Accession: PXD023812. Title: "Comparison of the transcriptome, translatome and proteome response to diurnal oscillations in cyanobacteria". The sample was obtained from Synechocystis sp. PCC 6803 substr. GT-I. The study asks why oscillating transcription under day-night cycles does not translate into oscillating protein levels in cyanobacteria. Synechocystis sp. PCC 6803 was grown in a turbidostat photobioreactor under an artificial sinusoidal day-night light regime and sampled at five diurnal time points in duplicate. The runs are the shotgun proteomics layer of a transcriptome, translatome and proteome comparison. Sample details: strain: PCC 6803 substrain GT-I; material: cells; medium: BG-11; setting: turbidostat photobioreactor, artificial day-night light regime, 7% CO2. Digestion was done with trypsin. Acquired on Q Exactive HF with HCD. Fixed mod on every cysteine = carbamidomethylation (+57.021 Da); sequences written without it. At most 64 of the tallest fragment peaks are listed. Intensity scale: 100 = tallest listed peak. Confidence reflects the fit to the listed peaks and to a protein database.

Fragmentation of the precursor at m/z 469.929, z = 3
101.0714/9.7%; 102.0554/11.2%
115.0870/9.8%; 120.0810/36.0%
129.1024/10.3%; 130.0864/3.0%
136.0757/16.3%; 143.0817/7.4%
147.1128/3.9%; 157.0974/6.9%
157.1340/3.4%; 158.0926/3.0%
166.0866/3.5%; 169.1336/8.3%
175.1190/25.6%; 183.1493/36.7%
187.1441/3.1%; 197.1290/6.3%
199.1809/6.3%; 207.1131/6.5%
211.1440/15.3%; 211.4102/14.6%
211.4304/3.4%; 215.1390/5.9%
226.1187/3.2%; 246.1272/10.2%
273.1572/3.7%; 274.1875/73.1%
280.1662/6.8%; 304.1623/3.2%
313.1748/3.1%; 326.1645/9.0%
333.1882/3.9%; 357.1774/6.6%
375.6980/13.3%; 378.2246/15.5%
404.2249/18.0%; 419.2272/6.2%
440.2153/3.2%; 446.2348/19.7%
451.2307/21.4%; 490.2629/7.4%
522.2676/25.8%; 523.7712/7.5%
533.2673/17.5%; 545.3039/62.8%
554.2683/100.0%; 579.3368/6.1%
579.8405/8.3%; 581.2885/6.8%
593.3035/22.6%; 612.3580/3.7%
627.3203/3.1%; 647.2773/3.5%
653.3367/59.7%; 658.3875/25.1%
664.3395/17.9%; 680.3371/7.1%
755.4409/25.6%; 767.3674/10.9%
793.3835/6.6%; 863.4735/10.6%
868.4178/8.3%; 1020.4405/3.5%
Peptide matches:
#1 NRAPDVPIVGDVR	confident
Molecular formula: C60H102N20O19
Share of listed intensity explained: 56%
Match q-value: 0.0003
Source protein: Acetolactate synthase (ilvG, P73913)
Residues the ladder does not order: N1-D5, G10-D11
Fragment ions:
- 129.1024: internal VG-CO
- 157.0974: internal VG
- 158.0926: y1-NH3+
- 169.1336: internal VP-CO
- 175.1190: y1+
- 183.1493: internal PI-CO
- 197.1290: internal VP
- 211.1440: internal PI
- 273.1572: y5++
- 274.1875: y2+
- 375.6980: b7++
- 378.2246: y7++
- 446.2348: y4+
- 545.3039: y5+
- 554.2683: b5+
- 653.3367: b6+
- 658.3875: y6+
- 755.4409: y7+
- 863.4735: b8+